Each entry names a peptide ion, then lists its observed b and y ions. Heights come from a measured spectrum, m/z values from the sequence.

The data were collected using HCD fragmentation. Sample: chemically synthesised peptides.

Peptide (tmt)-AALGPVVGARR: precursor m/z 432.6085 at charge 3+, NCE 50
657.415   1 <y6>
639.403   1 <b5>
558.347   2 <y5>
542.350   58 <b4>
498.309   3 <y10(2+)>
485.328   42 <b3>
459.279   4 <y4>
372.244   100 <b2>
301.207   68 <b1>
175.119   56 <y1>

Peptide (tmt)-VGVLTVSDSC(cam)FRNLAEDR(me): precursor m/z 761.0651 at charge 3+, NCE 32
1047.030   52 <b17(2+)>
1000.588   32 <b8>
989.517   42 <b16(2+)>
976.978   30 <y17(2+)>
948.468   2 <y16(2+)>
924.996   7 <b15(2+)>
898.933   11 <y15(2+)>
889.477   4 <b14(2+)>
885.561   3 <b7>
842.391   4 <y14(2+)>
832.935   3 <b13(2+)>
798.529   6 <b6>
791.868   3 <y13(2+)>
775.914   5 <b12(2+)>
731.368   7 <y6>
699.460   9 <b5>
698.817   2 <y11(2+)>
641.304   100 <y10(2+)>
617.325   4 <y5>
598.413   10 <b4>
597.788   2 <y9(2+)>
517.773   3 <y8(2+)>
504.241   3 <y4>
485.328   10 <b3>
386.260   2 <b2>
329.239   15 <b1>
304.162   35 <y2>
189.135   47 <y1>

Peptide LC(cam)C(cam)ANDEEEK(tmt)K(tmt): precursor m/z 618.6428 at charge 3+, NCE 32
870.918   12 <y10(2+)>
790.903   100 <y9(2+)>
710.888   43 <y8(2+)>
675.369   30 <y7(2+)>
560.834   17 <y5(2+)>
496.313   9 <y4(2+)>
434.153   6 <b3>
431.792   8 <y3(2+)>
376.276   9 <y1>
367.270   6 <y2(2+)>
274.122   21 <b2>

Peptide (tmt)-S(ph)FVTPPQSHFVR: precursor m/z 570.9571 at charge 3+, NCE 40
967.511   33 <y8>
870.458   100 <y7>
773.405   34 <y6>
744.353   2 <b4>
645.347   63 <y5>
643.305   36 <b3>
558.315   26 <y4>
544.237   8 <b2>
484.259   33 <y8(2+)>
435.733   46 <y7(2+)>
421.256   29 <y3>
397.169   36 <b1>
387.206   3 <y6(2+)>
323.177   14 <y5(2+)>
279.661   11 <y4(2+)>
274.187   11 <y2>
175.119   59 <y1>

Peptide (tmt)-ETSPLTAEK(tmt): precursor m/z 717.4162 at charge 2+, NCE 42
1075.620   21 <y8>
1058.557   18 <b8>
974.572   19 <y7>
929.514   15 <b7>
887.540   81 <y6>
858.477   29 <b6>
790.487   14 <y5>
757.429   38 <b5>
677.403   58 <y4>
644.345   4 <b4>
576.355   56 <y3>
547.292   91 <b3>
505.318   45 <y2>
460.260   73 <b2>
376.276   96 <y1>
359.213   100 <b1>

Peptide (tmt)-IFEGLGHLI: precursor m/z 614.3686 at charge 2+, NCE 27
983.551   3 <b7>
846.492   16 <b6>
789.471   4 <b5>
676.387   2 <b4>
619.365   3 <b3>
609.372   2 <y6>
548.821   59 <b8(2+)>
492.279   100 <b7(2+)>
439.266   2 <y4>
382.245   4 <y3>
343.254   1 <b1>
245.186   4 <y2>

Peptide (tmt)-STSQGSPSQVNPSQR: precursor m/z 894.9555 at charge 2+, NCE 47
1188.606   5 <b10>
1156.571   14 <y11>
1099.549   9 <y10>
1089.537   18 <b9>
1012.517   29 <y9>
961.479   14 <b8>
915.464   7 <y8>
828.432   5 <y7>
777.394   80 <b6>
700.374   15 <y6>
690.362   56 <b5>
633.341   49 <b4>
601.305   29 <y5>
505.282   52 <b3>
487.262   92 <y4>
418.250   60 <b2>
390.210   4 <y3>
317.202   89 <b1>
303.178   20 <y2>
175.119   100 <y1>

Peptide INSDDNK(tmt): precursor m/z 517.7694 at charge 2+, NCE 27
921.448   16 <y6>
807.405   100 <y5>
720.373   33 <y4>
605.346   32 <y3>
490.319   35 <y2>
461.227   39 <y6(2+)>
404.206   11 <y5(2+)>
376.276   24 <y1>
315.166   14 <b3>
228.134   60 <b2>

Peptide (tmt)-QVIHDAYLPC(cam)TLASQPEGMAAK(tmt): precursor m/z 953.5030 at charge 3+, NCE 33
1689.850   2 <y14>
1218.635   8 <y10>
1169.652   42 <b8>
1147.598   12 <y9>
1060.566   4 <y8>
1056.568   29 <b7>
932.507   100 <y7>
899.972   4 <b14(2+)>
893.504   12 <b6>
856.456   6 <b13(2+)>
845.429   4 <y14(2+)>
835.455   8 <y6>
822.467   15 <b5>
820.937   4 <b12(2+)>
764.395   4 <b11(2+)>
713.871   6 <b10(2+)>
707.440   8 <b4>
706.412   23 <y5>
649.390   6 <y4>
633.856   4 <b9(2+)>
585.329   25 <b8(2+)>
570.381   17 <b3>
528.787   35 <b7(2+)>
518.350   19 <y3>
466.757   15 <y7(2+)>
457.297   8 <b2>
447.313   15 <y2>
447.256   44 <b6(2+)>
411.737   17 <b5(2+)>
376.276   31 <y1>
358.229   4 <b1>
354.224   4 <b4(2+)>

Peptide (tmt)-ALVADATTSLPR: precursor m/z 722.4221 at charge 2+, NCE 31
1172.672   3 <b10>
1143.637   20 <y11>
1059.588   7 <b9>
1030.553   25 <y10>
972.556   3 <b8>
931.484   37 <y9>
871.509   7 <b7>
860.447   14 <y8>
770.461   13 <b6>
745.420   100 <y7>
699.424   87 <b5>
674.383   7 <y6>
584.397   17 <b4>
573.336   4 <y5>
513.360   44 <b3>
472.288   4 <y4>
414.291   52 <b2>
385.256   4 <y3>
301.207   54 <b1>
272.172   20 <y2>
175.119   10 <y1>

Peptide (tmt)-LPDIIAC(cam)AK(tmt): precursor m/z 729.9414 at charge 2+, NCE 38
1116.628   53 <y8>
1083.607   2 <b8>
1019.576   3 <y7>
1012.570   3 <b7>
904.549   19 <y6>
852.539   5 <b6>
791.465   16 <y5>
781.502   9 <b5>
678.381   34 <y4>
668.418   12 <b4>
607.344   24 <y3>
558.818   3 <y8(2+)>
555.334   41 <b3>
510.291   3 <y7(2+)>
447.313   15 <y2>
440.307   2 <b2>
376.276   19 <y1>
343.254   100 <b1>

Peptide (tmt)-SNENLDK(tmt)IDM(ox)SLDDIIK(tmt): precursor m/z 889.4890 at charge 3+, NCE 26
1033.012   33 <b14(2+)>
975.498   17 <b13(2+)>
902.442   33 <b6>
883.013   33 <y11(2+)>
744.409   100 <b9(2+)>
717.471   33 <y4>
602.444   33 <y3>
376.276   33 <y1>

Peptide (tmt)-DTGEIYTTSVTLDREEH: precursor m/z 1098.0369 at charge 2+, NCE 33
1749.829   12 <y15>
1625.811   12 <b13>
1563.765   12 <y13>
1450.681   25 <y12>
1397.700   12 <b11>
1287.618   12 <y11>
1186.570   19 <y10>
1110.552   12 <b8>
1020.502   81 <b16(2+)>
1009.504   25 <b7>
998.490   12 <y8>
955.981   19 <b15(2+)>
908.456   31 <b6>
899.422   12 <y7>
891.460   12 <b14(2+)>
798.374   12 <y6>
745.393   62 <b5>
632.309   100 <b4>
570.263   88 <y4>
503.266   19 <b3>
446.245   19 <b2>
414.162   12 <y3>
345.197   69 <b1>
156.077   25 <y1>

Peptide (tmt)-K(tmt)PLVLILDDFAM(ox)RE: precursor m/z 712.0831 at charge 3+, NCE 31
1547.814   7 <y13>
1238.609   8 <y10>
1125.525   11 <y9>
1122.802   6 <b6>
1012.440   30 <y8>
1009.717   9 <b5>
899.356   24 <y7>
896.633   5 <b4>
842.526   9 <b11(2+)>
807.008   9 <b10(2+)>
784.329   15 <y6>
733.473   70 <b9(2+)>
675.960   40 <b8(2+)>
669.302   18 <y5>
618.446   36 <b7(2+)>
587.428   18 <b1>
561.904   100 <b6(2+)>
522.234   4 <y4>
505.362   96 <b5(2+)>
448.820   67 <b4(2+)>
399.286   30 <b3(2+)>
304.162   3 <y2>
294.218   26 <b1(2+)>